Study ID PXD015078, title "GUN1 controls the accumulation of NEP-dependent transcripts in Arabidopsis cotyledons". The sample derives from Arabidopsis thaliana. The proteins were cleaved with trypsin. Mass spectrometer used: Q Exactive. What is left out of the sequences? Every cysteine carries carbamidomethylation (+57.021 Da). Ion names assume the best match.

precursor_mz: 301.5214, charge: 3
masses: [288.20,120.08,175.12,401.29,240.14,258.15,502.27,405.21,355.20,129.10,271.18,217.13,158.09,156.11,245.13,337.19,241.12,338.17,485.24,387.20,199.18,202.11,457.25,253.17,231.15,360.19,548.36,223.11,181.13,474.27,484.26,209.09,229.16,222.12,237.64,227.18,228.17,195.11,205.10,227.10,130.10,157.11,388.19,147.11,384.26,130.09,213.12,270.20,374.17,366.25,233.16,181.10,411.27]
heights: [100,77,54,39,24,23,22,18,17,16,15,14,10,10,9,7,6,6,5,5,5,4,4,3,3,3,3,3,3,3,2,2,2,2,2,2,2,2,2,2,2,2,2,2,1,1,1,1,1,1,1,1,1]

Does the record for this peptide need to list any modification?
The answer is no.

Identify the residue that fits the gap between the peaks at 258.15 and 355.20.
The distance between the peaks is 97.05, which fits the residue mass of proline (P), 97.05.

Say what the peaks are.
y(1) +R = 175.12, y(2) +L = 288.20, y(3) +I = 401.29, y(4) +F = 548.36, b(2) +KE = 258.15, b(3) +P = 355.20, b(4) +F = 502.27, y(1)-H2O = 157.11, y(1)-NH3 = 158.09, y(2)-H2O = 270.20, y(2)-NH3 = 271.18, y(3)-NH3 = 384.26, b(2)-H2O = 240.14, b(2)-NH3 = 241.12, b(3)-H2O = 337.19, b(3)-NH3 = 338.17, b(4)-H2O = 484.26, b(4)-NH3 = 485.24, a(4) = 474.27, internal IL-CO = 199.18, internal EP-H2O = 209.09, internal PF-CO = 217.13, internal EP = 227.10, internal IL = 227.18, internal PF = 245.13, internal EPF = 374.17, imm F = 120.08

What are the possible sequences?
KEPFILR
Chance of being right: 99%